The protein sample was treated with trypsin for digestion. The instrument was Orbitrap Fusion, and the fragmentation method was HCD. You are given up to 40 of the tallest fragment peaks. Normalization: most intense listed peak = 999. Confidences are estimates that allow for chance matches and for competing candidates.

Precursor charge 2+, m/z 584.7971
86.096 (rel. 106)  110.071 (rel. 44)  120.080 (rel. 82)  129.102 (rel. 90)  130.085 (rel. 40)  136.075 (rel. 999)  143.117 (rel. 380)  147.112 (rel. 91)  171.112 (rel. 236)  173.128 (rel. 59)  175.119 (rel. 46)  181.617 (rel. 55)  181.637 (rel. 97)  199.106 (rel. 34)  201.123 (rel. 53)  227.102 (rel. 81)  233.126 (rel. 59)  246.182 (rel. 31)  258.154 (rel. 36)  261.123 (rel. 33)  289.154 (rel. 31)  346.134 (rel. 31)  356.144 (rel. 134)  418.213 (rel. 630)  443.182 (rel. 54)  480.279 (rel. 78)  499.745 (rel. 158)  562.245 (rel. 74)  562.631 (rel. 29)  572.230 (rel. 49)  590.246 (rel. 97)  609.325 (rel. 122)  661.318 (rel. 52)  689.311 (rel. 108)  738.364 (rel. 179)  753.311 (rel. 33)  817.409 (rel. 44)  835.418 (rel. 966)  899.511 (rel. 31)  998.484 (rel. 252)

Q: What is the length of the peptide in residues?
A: 10 residues long.

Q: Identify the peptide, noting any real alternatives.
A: AVYPEESFVK (99%)

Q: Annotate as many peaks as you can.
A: 147.11 (y1), 246.18 (y2), 480.28 (y4), 609.33 (y5), 738.36 (y6), 835.42 (y7), 418.21 (y7 2+), 998.48 (y8), 499.75 (y8 2+), 171.11 (b2), 689.31 (b6), 129.10 (y1-H2O), 130.09 (y1-NH3), 817.41 (y7-H2O), 143.12 (a2), 661.32 (a6), 199.11 (int PE-CO), 227.10 (int PE), 233.13 (int YP-CO), 261.12 (int YP), 356.14 (int PEE), 590.25 (int PEESF), 120.08 (imm F), 136.08 (imm Y)